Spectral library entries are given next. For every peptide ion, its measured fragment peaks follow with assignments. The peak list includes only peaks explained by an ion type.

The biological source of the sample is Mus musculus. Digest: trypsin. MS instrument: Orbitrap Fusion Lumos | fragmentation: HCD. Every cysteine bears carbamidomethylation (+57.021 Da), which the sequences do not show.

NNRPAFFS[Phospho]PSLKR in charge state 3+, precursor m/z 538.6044
175.119 34 y1
300.695 19 y5²⁺
335.206 20 y6-H3PO4²⁺
385.195 16 b3
408.741 24 y7-H3PO4²⁺
416.299 10 y3
503.332 36 y4
505.945 100 precursor-H3PO4³⁺
553.286 47 b5
566.317 11 y10-H3PO4²⁺
600.386 20 y5
644.371 10 y11-H3PO4²⁺
669.404 23 y6-H3PO4
672.360 22 a6
683.329 12 b6-NH3
700.353 51 b6
816.471 40 y7-H3PO4
847.415 9 b7
916.441 16 b8-H3PO4
963.538 11 y8-H3PO4
Confidence in the match: 99%

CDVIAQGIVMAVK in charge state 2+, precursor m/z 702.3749
129.102 100 y1-H2O
130.086 19 y1-NH3
147.113 52 y1
276.065 92 b2
347.139 23 a3
375.133 97 b3
717.440 21 y7
845.486 20 y8
916.534 37 y9
Confidence in the match: 99%

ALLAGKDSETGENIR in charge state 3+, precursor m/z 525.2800
157.134 100 a2
175.119 59 y1
185.128 45 b2
266.149 19 y4²⁺
574.787 21 y10²⁺
588.309 45 y5
603.295 48 y11²⁺
638.811 85 y12²⁺
689.360 44 y6
695.350 67 y13²⁺
818.387 21 y7
905.425 39 y8
1020.458 81 y9
Confidence in the match: 99%